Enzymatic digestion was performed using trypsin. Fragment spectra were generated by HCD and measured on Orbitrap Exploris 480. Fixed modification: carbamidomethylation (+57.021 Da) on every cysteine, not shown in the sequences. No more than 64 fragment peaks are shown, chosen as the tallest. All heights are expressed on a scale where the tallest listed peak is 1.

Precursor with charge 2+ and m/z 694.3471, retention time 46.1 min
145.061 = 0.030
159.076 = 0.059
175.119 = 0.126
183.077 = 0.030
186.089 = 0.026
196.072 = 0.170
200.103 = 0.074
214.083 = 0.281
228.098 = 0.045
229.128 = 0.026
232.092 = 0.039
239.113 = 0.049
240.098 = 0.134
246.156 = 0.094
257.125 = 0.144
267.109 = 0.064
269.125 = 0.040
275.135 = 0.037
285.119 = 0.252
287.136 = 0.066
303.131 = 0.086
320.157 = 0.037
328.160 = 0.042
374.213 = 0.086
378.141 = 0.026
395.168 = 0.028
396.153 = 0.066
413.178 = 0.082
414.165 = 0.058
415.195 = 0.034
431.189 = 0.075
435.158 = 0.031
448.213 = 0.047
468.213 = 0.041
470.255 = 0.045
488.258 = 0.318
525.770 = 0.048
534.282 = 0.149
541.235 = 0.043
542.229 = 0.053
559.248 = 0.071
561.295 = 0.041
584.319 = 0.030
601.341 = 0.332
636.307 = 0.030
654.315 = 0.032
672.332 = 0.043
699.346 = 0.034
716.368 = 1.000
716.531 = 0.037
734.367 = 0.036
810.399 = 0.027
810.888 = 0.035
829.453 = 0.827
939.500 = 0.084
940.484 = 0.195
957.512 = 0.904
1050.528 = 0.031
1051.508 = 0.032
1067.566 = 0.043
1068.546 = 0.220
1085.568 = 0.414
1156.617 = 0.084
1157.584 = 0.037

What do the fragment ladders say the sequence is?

A precursor at m/z 694.3471 with charge 2+ means a neutral mass of 1386.680 Da.

Start at 19.018 (water plus a proton) and follow the y series from the C-terminus:
y1 175.119: +156.101 = R
y2 246.156: +71.037 = A
y3 374.213: +128.057 = Q
y4 488.258: +114.045 = N
y5 601.341: +113.083 = L/I
y6 716.368: +115.027 = D
y7 829.453: +113.085 = L/I
y8 957.512: +128.059 = Q
y9 1085.568: +128.056 = Q
y10 1156.617: +71.049 = A
Last y -> MH+ (whole peptide): 231.07 = a gap that could be A + C(+57.02)

b series | from N-terminus | start H+ (1.007):
b2 145.061: +144.054 = a gap that could be G + S
b3 232.092: +87.031 = S
b4 303.131: +71.039 = A
b5 431.189: +128.058 = Q
b6 559.248: +128.059 = Q
b7 672.332: +113.084 = L/I

Partial sequence: {144.054}SAQQLDLNQAR. Any L could be I.

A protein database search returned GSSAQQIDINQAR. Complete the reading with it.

GS weighs 144.053, for the gap of 144.054.
Its calculated mass is 1386.685 Da, and the precursor gives 1386.680.

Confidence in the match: 0.99
Ions assigned: 145.061: b2, 159.076: int(SA), 175.119: y1, 200.103: int(AQ), 214.083: b3-H2O, 229.128: y2-NH3, 232.092: b3, 246.156: y2, 257.125: int(QQ), 269.125: int(SAQ-H2O), 275.135: a4, 285.119: b4-H2O, 287.136: int(SAQ), 303.131: b4, 328.160: int(AQQ), 374.213: y3, 413.178: b5-H2O, 414.165: b5-NH3, 415.195: int(SAQQ), 431.189: b5, 470.255: y8-H2O^2, 488.258: y4, 534.282: y9-H2O^2, 541.235: b6-H2O, 559.248: b6, 584.319: y5-NH3, 601.341: y5, 654.315: b7-H2O, 672.332: b7, 699.346: y6-NH3, 716.368: y6, 829.453: y7, 939.500: y8-H2O, 940.484: y8-NH3, 957.512: y8, 1067.566: y9-H2O, 1068.546: y9-NH3, 1085.568: y9, 1156.617: y10